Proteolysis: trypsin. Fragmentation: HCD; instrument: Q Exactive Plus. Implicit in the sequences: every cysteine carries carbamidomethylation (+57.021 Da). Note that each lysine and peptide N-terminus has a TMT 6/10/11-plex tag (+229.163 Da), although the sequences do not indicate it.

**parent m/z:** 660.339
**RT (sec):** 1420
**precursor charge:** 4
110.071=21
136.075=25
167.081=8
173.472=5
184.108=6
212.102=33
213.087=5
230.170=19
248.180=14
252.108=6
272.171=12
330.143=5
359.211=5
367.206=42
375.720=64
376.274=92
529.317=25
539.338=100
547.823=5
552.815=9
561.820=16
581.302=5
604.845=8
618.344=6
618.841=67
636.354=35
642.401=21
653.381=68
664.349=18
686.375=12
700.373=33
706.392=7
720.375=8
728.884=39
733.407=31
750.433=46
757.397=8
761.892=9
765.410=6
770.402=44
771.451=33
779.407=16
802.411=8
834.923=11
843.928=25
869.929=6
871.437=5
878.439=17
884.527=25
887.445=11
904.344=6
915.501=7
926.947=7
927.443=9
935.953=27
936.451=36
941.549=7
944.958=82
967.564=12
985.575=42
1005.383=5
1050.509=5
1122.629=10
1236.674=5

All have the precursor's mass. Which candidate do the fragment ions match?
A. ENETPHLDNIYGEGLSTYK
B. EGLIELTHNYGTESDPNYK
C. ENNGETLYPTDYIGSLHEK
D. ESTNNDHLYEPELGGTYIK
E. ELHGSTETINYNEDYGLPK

Answer: B, EGLIELTHNYGTESDPNYK. The matched b and y ions number 4 for A, 22 for B, 2 for C, 2 for D and 3 for E.

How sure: 99%
Labelled peaks:
m/z 110.071: immonium H
m/z 136.075: immonium Y
m/z 184.108: internal PN-CO
m/z 212.102: internal PN
m/z 213.087: internal DP
m/z 230.170: cleaved tag
m/z 252.108: internal HN
m/z 359.211: b1
m/z 367.206: y4-NH3 2+
m/z 375.720: y4 2+
m/z 376.274: y1
m/z 529.317: b3
m/z 539.338: y2
m/z 552.815: b8-H2O 2+
m/z 561.820: b8 2+
m/z 618.841: b9 2+
m/z 636.354: y3-NH3
m/z 642.401: b4
m/z 653.381: y3
m/z 700.373: b10 2+
m/z 720.375: b11-NH3 2+
m/z 728.884: b11 2+
m/z 733.407: y4-NH3
m/z 750.433: y4
m/z 770.402: b12-H2O 2+
m/z 771.451: b5
m/z 779.407: b12 2+
m/z 834.923: b13-H2O 2+
m/z 843.928: b13 2+
m/z 878.439: b14-H2O 2+
m/z 884.527: b6
m/z 887.445: b14 2+
m/z 935.953: b15-H2O 2+
m/z 936.451: b15-NH3 2+
m/z 944.958: b15 2+
m/z 967.564: b7-H2O
m/z 985.575: b7
m/z 1050.509: b17 2+
m/z 1122.629: b8
m/z 1236.674: b9